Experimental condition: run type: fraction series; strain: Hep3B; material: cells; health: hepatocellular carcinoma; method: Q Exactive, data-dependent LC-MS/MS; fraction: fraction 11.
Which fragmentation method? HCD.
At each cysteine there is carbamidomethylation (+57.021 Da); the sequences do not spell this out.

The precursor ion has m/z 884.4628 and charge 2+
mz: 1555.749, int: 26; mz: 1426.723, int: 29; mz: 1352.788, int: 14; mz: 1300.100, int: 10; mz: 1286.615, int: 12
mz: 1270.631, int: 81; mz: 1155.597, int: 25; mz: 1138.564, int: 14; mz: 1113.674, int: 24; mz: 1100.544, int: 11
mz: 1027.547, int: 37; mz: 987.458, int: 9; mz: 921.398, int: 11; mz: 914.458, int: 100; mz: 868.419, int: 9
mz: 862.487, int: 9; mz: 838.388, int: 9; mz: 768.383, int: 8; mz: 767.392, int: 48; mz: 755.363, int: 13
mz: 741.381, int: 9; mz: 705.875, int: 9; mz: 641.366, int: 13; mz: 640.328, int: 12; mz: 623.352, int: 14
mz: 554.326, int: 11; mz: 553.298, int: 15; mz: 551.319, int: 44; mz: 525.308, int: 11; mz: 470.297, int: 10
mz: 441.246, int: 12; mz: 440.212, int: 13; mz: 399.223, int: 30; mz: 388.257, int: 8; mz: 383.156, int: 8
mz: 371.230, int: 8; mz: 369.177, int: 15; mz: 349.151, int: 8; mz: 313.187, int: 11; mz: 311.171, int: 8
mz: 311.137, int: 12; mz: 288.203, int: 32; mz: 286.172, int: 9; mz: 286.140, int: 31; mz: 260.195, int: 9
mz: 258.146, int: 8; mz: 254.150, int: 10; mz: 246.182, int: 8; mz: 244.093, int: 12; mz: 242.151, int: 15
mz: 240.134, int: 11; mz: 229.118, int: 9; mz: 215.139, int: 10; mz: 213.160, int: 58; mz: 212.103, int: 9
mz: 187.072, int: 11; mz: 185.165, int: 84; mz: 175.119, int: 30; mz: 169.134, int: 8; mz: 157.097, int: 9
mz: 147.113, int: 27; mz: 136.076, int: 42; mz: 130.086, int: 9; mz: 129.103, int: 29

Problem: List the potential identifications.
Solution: LVEGVDQLFTDYQIK
How sure: confident, 99%

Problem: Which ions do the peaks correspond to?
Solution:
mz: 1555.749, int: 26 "y13"; mz: 1426.723, int: 29 "y12"; mz: 1352.788, int: 14 "none"; mz: 1300.100, int: 10 "none"; mz: 1286.615, int: 12 "none"
mz: 1270.631, int: 81 "y10"; mz: 1155.597, int: 25 "y9"; mz: 1138.564, int: 14 "y9-NH3"; mz: 1113.674, int: 24 "none"; mz: 1100.544, int: 11 "none"
mz: 1027.547, int: 37 "y8"; mz: 987.458, int: 9 "none"; mz: 921.398, int: 11 "none"; mz: 914.458, int: 100 "y7"; mz: 868.419, int: 9 "none"
mz: 862.487, int: 9 "none"; mz: 838.388, int: 9 "none"; mz: 768.383, int: 8 "none"; mz: 767.392, int: 48 "y6"; mz: 755.363, int: 13 "none"
mz: 741.381, int: 9 "b7"; mz: 705.875, int: 9 "none"; mz: 641.366, int: 13 "none"; mz: 640.328, int: 12 "none"; mz: 623.352, int: 14 "none"
mz: 554.326, int: 11 "none"; mz: 553.298, int: 15 "none"; mz: 551.319, int: 44 "y4"; mz: 525.308, int: 11 "none"; mz: 470.297, int: 10 "none"
mz: 441.246, int: 12 "none"; mz: 440.212, int: 13 "none"; mz: 399.223, int: 30 "b4"; mz: 388.257, int: 8 "y3"; mz: 383.156, int: 8 "none"
mz: 371.230, int: 8 "y3-NH3"; mz: 369.177, int: 15 "none"; mz: 349.151, int: 8 "none"; mz: 313.187, int: 11 "none"; mz: 311.171, int: 8 "none"
mz: 311.137, int: 12 "none"; mz: 288.203, int: 32 "none"; mz: 286.172, int: 9 "none"; mz: 286.140, int: 31 "int VEG"; mz: 260.195, int: 9 "y2"
mz: 258.146, int: 8 "none"; mz: 254.150, int: 10 "none"; mz: 246.182, int: 8 "none"; mz: 244.093, int: 12 "int DQ"; mz: 242.151, int: 15 "int QL"
mz: 240.134, int: 11 "none"; mz: 229.118, int: 9 "int VE"; mz: 215.139, int: 10 "none"; mz: 213.160, int: 58 "b2"; mz: 212.103, int: 9 "none"
mz: 187.072, int: 11 "int EG"; mz: 185.165, int: 84 "a2"; mz: 175.119, int: 30 "none"; mz: 169.134, int: 8 "none"; mz: 157.097, int: 9 "int GV"
mz: 147.113, int: 27 "y1"; mz: 136.076, int: 42 "imm Y"; mz: 130.086, int: 9 "y1-NH3"; mz: 129.103, int: 29 "y1-H2O"

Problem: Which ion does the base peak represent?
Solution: The signal at m/z 914.458 is annotated y7: the last 7 residues (FTDYQIK), charge 1+.